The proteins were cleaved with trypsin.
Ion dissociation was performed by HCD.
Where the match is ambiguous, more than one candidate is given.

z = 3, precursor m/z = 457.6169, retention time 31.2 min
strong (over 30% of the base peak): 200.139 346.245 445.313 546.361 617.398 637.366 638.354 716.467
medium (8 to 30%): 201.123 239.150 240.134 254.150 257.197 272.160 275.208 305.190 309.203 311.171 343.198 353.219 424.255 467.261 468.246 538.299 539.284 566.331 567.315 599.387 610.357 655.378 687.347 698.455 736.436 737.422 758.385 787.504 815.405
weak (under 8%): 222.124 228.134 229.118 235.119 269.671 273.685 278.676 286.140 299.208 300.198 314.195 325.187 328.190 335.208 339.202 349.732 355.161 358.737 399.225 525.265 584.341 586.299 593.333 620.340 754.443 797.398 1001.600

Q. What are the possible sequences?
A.
  QKIDVAVATVAKK - 99%

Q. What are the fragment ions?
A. 200.139 (AK internal); 201.123 (TV internal); 229.118 (ID internal); 239.150 (b2-H2O); 240.134 (b2-NH3); 254.150 (VAT-H2O internal); 257.197 (y2-H2O); 272.160 (VAT internal); 273.685 (y5²⁺); 275.208 (y2); 286.140 (DVA internal); 299.208 (VAK internal); 300.198 (y6-H2O²⁺); 309.203 (y6²⁺); 328.190 (b6²⁺); 343.198 (AVAT internal); 346.245 (y3); 349.732 (y7-H2O²⁺); 353.219 (b3-NH3); 358.737 (y7²⁺); 399.225 (IDVA internal); 445.313 (y4); 467.261 (b4-H2O); 468.246 (b4-NH3); 546.361 (y5); 566.331 (b5-H2O); 567.315 (b5-NH3); 584.341 (b5); 599.387 (y6-H2O); 617.398 (y6); 637.366 (b6-H2O); 638.354 (b6-NH3); 655.378 (b6); 698.455 (y7-H2O); 716.467 (y7); 736.436 (b7-H2O); 737.422 (b7-NH3); 754.443 (b7); 787.504 (y8); 1001.600 (y10)